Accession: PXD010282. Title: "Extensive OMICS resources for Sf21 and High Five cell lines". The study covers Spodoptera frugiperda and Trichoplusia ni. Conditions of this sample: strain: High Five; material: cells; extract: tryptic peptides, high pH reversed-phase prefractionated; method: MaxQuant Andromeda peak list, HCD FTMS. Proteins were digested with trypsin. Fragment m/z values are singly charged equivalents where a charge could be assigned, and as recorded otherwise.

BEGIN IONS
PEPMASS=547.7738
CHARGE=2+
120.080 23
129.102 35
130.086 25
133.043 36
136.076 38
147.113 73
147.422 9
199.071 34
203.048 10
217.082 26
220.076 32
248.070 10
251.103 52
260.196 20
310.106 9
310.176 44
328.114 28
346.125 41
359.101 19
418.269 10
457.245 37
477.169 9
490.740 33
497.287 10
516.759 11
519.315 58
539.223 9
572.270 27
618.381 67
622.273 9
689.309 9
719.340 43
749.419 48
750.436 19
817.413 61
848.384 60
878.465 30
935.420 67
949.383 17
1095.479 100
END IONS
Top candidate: (+27.99)-TSEMVTSAIK (90%)
Modifications: formylation on the N-terminus
Elemental formula: C45H79N11O18S
Calculated mass: 1093.5325 Da
Explained intensity: 39%
Bond coverage: 7 of 9
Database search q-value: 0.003
Peaks accounted for: 129.102 [y1-H2O]; 130.086 [y1-NH3]; 147.113 [y1]; 199.071 [b2-H2O]; 217.082 [b2]; 260.196 [y2]; 328.114 [b3-H2O]; 346.125 [b3]; 418.269 [y4]; 477.169 [b4]; 519.315 [y5]; 618.381 [y6]; 749.419 [y7]; 878.465 [y8]